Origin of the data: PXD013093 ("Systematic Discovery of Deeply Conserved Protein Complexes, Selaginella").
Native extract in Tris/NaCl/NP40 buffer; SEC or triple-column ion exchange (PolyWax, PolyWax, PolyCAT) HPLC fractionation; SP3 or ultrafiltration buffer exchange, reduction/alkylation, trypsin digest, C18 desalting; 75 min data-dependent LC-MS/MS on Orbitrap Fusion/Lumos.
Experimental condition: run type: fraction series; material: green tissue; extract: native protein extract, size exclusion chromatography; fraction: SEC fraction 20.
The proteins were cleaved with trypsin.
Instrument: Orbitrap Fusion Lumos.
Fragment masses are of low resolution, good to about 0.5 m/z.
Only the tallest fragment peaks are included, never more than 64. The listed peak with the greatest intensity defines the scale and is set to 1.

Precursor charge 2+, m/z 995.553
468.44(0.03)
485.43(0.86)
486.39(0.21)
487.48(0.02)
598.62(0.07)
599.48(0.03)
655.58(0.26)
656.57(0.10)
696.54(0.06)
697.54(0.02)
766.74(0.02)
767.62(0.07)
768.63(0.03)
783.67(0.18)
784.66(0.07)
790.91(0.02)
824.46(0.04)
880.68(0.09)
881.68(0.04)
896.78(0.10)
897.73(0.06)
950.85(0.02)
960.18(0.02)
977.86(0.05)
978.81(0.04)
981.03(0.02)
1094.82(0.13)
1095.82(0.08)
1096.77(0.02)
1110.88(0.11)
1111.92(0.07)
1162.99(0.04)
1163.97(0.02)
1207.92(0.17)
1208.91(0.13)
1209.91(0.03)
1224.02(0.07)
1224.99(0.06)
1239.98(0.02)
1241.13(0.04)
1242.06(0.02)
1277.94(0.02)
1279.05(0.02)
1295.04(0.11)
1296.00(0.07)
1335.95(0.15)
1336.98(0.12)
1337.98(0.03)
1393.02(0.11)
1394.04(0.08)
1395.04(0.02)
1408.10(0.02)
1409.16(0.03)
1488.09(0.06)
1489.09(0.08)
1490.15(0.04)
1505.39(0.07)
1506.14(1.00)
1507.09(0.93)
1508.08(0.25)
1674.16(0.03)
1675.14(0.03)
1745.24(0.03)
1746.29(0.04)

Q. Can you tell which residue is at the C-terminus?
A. Arginine [R].

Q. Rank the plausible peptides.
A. DLDPAALALDVLQGIPAAAR (near certain, 99%)

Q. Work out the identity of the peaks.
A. y5 at 485.43, y6 at 598.62, y7 at 655.58, y8 at 783.67, y9 at 896.78, y11 at 1110.88, y12 at 1224.02, y13 at 1295.04, y14 at 1408.10, y17^2+ at 824.46, b7 at 696.54, b8 at 767.62, b9 at 880.68, b11 at 1094.82, b12 at 1207.92, b13 at 1335.95, b14 at 1393.02, b15 at 1506.14, b17 at 1674.16, y5-17 at 468.44, y13-17 at 1277.94, b15-18 at 1488.09, b15-17 at 1489.09, y5 M+1 at 486.39, y6 M+1 at 599.48, y7 M+1 at 656.57, b7 M+1 at 697.54, b8 M+1 at 768.63, y8 M+1 at 784.66, y9 M+1 at 897.73, b11 M+1 at 1095.82, y11 M+1 at 1111.92, b12 M+1 at 1208.91, y12 M+1 at 1224.99, y13-17 M+1 at 1279.05, y13 M+1 at 1296.00, b13 M+1 at 1336.98, b14 M+1 at 1394.04, b15-17 M+1 at 1490.15, b15 M+1 at 1507.09, b17 M+1 at 1675.14

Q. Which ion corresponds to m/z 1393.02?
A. The peak at m/z 1393.02 belongs to b14, i.e. the first 14 residues (DLDPAALALDVLQG), charge 1+.

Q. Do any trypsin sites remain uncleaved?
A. None.

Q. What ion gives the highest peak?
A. For m/z 1506.14, the assignment is b15: the first 15 residues (DLDPAALALDVLQGI), charge 1+.

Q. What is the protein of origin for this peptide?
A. Protein kinase domain-containing protein (SELMODRAFT_170086, D8RDK8), residues 619 to 638 (other genes whose proteins hold it: 1).